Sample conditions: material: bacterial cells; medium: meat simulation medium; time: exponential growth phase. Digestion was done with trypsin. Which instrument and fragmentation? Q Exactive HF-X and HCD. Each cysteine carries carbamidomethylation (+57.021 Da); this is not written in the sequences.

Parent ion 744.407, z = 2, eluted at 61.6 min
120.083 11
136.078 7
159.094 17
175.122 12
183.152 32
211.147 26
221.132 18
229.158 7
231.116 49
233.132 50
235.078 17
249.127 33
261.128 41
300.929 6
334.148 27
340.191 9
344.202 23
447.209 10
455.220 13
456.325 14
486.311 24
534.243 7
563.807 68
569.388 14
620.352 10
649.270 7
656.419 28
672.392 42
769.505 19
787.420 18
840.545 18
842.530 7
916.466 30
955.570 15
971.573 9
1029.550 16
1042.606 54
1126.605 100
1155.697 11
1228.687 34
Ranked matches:
* FTIPLEDWPTIR: almost certain, 99%
PTMs: none; Chemical formula: C71H106N16O19; Bonds covered: 8 of 11; Measured neutral mass: 1486.799 Da; Residues the ladder does not order: F1-T2, P9-I11
Peak labels: 120.083 (immonium F), 159.094 (immonium W), 175.122 (y1), 183.152 (int. IP-CO), 211.147 (int. IP), 221.132 (a2), 231.116 (b2-H2O), 249.127 (b2), 340.191 (int. PLE), 344.202 (b3-H2O), 455.220 (int. PLED), 486.311 (y4), 563.807 (y9^2+), 620.352 (y10^2+), 672.392 (y5), 787.420 (y6), 916.466 (y7), 1029.550 (y8), 1126.605 (y9)